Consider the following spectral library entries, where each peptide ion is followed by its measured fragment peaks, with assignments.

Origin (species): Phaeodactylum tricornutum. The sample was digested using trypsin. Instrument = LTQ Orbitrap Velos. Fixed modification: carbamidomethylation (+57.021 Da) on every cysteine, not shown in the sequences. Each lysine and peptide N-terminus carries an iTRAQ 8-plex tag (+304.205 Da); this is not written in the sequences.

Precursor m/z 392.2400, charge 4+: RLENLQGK
```
100.075 : 1
101.071 : 9 immonium Q
129.066 : 2
130.086 : 2
141.094 : 2
145.109 : 2
147.109 : 2
149.023 : 2
149.116 : 2
153.108 : 14
156.113 : 2
157.097 : 1
159.104 : 1
163.098 : 1
172.107 : 2
201.183 : 6
203.184 : 4
204.134 : 1
205.190 : 4
219.194 : 8
221.194 : 5
223.201 : 4
226.161 : 3 y(1)^2+
230.659 : 1
254.672 : 3 y(2)^2+
290.152 : 1
295.852 : 4
305.208 : 4
309.696 : 3
310.191 : 1 y(3)-NH3^2+
315.167 : 2
352.222 : 12 b(3)^2+
374.230 : 2
395.246 : 9
400.237 : 1 b(4)-H2O^2+
400.729 : 2 b(4)-NH3^2+
408.742 : 4
409.243 : 100 b(4)^2+
443.276 : 2
451.318 : 9 y(1)
451.788 : 28
457.273 : 2 b(5)-NH3^2+
465.288 : 2
465.785 : 36 b(5)^2+
472.285 : 1
473.796 : 2
474.298 : 44
507.341 : 2
508.336 : 43 y(2)
515.817 : 2
529.814 : 7 b(6)^2+
541.303 : 1
549.812 : 7 b(7)-NH3^2+
558.325 : 6 b(7)^2+
566.839 : 2
614.352 : 2
619.368 : 10 y(3)-NH3
622.864 : 7
631.382 : 1
636.396 : 2 y(3)
703.437 : 1 b(3)
716.367 : 4
817.479 : 8 b(4)
930.569 : 1 b(5)
```
How sure: 90%

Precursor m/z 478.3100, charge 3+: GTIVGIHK
```
110.071 : 22 immonium H
141.094 : 5
157.097 : 7 internal VG
158.082 : 4
161.111 : 9
163.099 : 4
175.119 : 8
197.129 : 11
219.194 : 7
221.195 : 4
235.119 : 5
294.190 : 6
294.691 : 100 y(2)^2+
298.176 : 6
305.210 : 9 tag ion
329.698 : 31
338.220 : 8
351.232 : 12 y(3)^2+
366.730 : 19
368.720 : 6
376.246 : 4
379.743 : 24 y(4)^2+
380.250 : 7
388.280 : 5
412.735 : 14
423.275 : 11
423.779 : 17
429.278 : 13 y(5)^2+
433.760 : 7
445.301 : 11
451.316 : 53 y(1)
456.262 : 9
457.253 : 14
463.278 : 11 b(2)
469.279 : 36
472.304 : 50 p-H2O^3+
491.802 : 32 b(7)^2+
500.805 : 11
548.365 : 5 a(3)
561.331 : 4
564.856 : 29
570.380 : 4
576.363 : 26 b(3)
588.375 : 49 y(2)
607.857 : 6
623.362 : 10
633.905 : 5
634.900 : 7
635.893 : 5
642.894 : 9
643.903 : 12
645.902 : 6
646.910 : 7
648.428 : 5
650.366 : 5
652.412 : 6
658.388 : 28
675.433 : 10 b(4)
732.454 : 50 b(5)
758.479 : 16 y(4)
759.424 : 4
813.378 : 5
844.546 : 4
845.537 : 47 b(6)
```
How sure: 99%